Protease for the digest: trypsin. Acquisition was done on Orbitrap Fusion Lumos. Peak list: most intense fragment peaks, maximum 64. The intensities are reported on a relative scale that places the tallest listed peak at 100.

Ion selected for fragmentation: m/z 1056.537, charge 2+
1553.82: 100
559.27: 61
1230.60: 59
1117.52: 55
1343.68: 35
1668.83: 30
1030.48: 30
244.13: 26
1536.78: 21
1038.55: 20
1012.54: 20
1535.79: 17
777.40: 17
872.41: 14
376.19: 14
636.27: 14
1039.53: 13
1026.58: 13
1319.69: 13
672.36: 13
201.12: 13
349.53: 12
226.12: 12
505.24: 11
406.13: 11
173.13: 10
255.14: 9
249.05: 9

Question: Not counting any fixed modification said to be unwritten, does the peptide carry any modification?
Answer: No modification to report.

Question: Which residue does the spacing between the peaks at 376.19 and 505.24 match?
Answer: Between the peaks lies a gap of 129.05, matching glutamate (E), for which the residue mass is 129.04.

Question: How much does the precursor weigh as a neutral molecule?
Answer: 2111.059 Da [(m/z − 1.00728) × 2].

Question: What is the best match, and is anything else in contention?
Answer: SLDKDPLLLSGTHVMEGSGR - secure

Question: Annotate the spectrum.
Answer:
m/z 376.19: y4
m/z 505.24: y5 +E
m/z 636.27: y6 +M
m/z 872.41: y8 +HV
m/z 1030.48: y10 +GT
m/z 1117.52: y11 +S
m/z 1230.60: y12 +L
m/z 1343.68: y13 +L
m/z 1553.82: y15 +PL
m/z 777.40: y15(2+)
m/z 1668.83: y16 +D
m/z 201.12: b2 +SL
m/z 559.27: b5 +DKD
m/z 1535.79: y15-H2O
m/z 1536.78: y15-NH3
m/z 173.13: a2
m/z 244.13: int. DK

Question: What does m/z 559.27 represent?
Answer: m/z 559.27 corresponds to b5, i.e. the first 5 residues (SLDKD), charge 1+.